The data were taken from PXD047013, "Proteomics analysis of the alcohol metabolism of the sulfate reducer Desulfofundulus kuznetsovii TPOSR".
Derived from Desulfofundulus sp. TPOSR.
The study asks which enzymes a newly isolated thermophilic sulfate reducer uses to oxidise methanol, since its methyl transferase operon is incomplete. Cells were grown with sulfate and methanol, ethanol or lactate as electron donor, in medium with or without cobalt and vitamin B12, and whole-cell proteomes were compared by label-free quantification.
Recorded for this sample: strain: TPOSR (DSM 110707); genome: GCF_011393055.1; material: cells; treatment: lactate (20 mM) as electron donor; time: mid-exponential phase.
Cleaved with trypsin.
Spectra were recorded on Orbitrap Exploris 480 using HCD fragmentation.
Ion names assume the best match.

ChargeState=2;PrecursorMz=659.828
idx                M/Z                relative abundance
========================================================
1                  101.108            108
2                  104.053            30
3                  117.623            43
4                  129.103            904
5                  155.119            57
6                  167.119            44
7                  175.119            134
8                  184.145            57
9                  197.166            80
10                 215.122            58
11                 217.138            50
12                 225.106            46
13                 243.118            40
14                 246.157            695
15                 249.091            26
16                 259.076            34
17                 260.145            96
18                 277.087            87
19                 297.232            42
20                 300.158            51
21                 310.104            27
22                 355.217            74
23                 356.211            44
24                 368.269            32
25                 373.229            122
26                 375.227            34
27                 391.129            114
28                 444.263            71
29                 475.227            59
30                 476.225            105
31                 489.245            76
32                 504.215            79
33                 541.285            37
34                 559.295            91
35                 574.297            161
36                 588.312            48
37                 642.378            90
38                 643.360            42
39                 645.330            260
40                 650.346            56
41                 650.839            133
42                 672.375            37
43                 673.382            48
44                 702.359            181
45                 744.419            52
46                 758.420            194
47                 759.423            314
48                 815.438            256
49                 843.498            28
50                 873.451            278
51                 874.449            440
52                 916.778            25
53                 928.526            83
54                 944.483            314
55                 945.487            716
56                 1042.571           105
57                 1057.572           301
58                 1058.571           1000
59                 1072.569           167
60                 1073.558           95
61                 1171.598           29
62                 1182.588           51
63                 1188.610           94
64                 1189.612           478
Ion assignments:
175.12: y(1) +R
246.16: y(2) +A
489.25: y(4) +EN
588.31: y(5) +V
702.36: y(6) +N
815.44: y(7) +I
928.53: y(8) +I
1042.57: y(9) +N
1171.60: y(10) +E
277.09: b(2) +M(ox)E
391.13: b(3) +N
504.22: b(4) +I
259.08: b(2)-H2O
249.09: a(2)
104.05: Imm-M
Best candidate: M(ox)ENIINVENAR
How sure: 99%
Mods: oxidation on M1; Elemental formula: C53H91N17O20S; Monoisotopic mass: 1317.6347 Da; Share of listed intensity explained: 20%; Bond coverage: 9 of 10; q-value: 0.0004; Neutral mass: 1317.641 Da